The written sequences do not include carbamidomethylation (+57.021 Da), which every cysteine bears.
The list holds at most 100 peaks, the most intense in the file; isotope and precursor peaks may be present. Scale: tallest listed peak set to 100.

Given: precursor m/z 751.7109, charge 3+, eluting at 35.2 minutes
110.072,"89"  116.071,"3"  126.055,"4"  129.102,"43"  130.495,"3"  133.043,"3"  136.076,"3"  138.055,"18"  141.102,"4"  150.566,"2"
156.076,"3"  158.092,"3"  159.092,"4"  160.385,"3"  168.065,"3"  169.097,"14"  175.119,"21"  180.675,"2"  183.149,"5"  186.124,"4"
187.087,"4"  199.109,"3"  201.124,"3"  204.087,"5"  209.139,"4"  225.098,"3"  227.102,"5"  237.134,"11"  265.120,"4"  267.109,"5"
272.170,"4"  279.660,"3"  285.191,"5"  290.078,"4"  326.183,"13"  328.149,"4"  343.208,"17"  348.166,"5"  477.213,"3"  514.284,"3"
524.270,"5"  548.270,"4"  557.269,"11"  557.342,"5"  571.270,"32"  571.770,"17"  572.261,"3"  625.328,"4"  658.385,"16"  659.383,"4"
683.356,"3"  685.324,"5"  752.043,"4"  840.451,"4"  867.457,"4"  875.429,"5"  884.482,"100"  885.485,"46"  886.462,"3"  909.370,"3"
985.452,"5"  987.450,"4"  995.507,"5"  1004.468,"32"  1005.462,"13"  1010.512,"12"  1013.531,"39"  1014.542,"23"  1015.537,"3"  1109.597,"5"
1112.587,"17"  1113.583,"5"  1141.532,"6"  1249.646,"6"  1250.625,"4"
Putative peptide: KGVSTLCEEHVEPETTLPAR
Reliability: firm, 99%
Stretches of unproven order: K1-G2, S4-E8, P13-E14, T16-L17, P18-A19
What each peak is:
110.072: imm H
133.043: imm C(cam)
158.092: y1-NH3
169.097: b2-NH3
175.119: y1
186.124: b2
199.109: internal EP-CO
209.139: internal HV-CO
227.102: internal EP
237.134: internal HV
267.109: internal EH
285.191: b3
290.078: internal CE
326.183: y3-NH3
328.149: internal PET
343.208: y3
557.342: y5
571.270: b10++
571.770: b10++ M+1
625.328: y11++
658.385: y6
659.383: y6 M+1
685.324: b12++
867.457: y8-NH3
875.429: b8
884.482: y8
885.485: y8 M+1
987.450: b9-NH3
995.507: y9-H2O
1004.468: b9
1013.531: y9
1014.542: y9 M+1
1015.537: y9 M+2
1112.587: y10
1113.583: y10 M+1
1141.532: b10
1249.646: y11

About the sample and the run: The origin of the sample is Homo sapiens. Proteome profiling of primary human endothelial cells and fibroblasts stimulated with interleukin 1-beta, fractionated into secreted, cytoplasmic and nuclear proteins, to define cell type-specific inflammatory signatures. This dataset holds only the nuclear protein fraction of untreated (control) human umbilical vein endothelial cells. Sample conditions: strain: primary human umbilical vein endothelial cells (HUVEC); material: cells; extract: nuclear protein fraction; treatment: untreated control; method: Q Exactive, data-dependent label-free. The digesting enzyme was trypsin. The technique used to fragment the peptides was HCD.